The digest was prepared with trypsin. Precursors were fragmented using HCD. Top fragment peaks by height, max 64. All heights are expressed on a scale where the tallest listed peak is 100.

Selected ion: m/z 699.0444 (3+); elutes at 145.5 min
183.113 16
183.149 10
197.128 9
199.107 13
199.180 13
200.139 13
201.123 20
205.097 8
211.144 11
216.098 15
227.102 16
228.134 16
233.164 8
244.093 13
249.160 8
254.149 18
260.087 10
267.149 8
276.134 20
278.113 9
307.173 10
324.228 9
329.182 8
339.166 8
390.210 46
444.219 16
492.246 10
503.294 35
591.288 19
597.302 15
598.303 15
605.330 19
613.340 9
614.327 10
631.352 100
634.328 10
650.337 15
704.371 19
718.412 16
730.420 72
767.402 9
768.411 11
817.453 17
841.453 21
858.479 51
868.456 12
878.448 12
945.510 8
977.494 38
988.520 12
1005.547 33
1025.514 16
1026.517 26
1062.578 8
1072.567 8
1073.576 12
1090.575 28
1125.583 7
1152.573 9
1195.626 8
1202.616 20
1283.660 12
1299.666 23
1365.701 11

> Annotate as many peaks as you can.
y3+ +SQR 390.210; y4+ +I 503.294; y5+ +Q 631.352; y6+ +V 730.420; y7+ +Q 858.479; y8+ +F 1005.547; b2+ +AK 200.139; b3+ +E 329.182; b4+ +Y 492.246; b5+ +I 605.330; b6+ +L 718.412; b9+ +SGD 977.494; b10+ +I 1090.575; b12+ +FQ 1365.701; y5-H2O+ 613.340; y5-NH3+ 614.327; y5-H2O++ 307.173; y7-NH3+ 841.453; y8-NH3+ 988.520; b2-NH3+ 183.113; b10-H2O+ 1072.567; a10+ 1062.578; internal LS 201.123; internal SQ 216.098; internal QV 228.134; internal SGD 260.087; internal FQ 276.134

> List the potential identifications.
AKEYILSGDIFQVQISQR (0.99)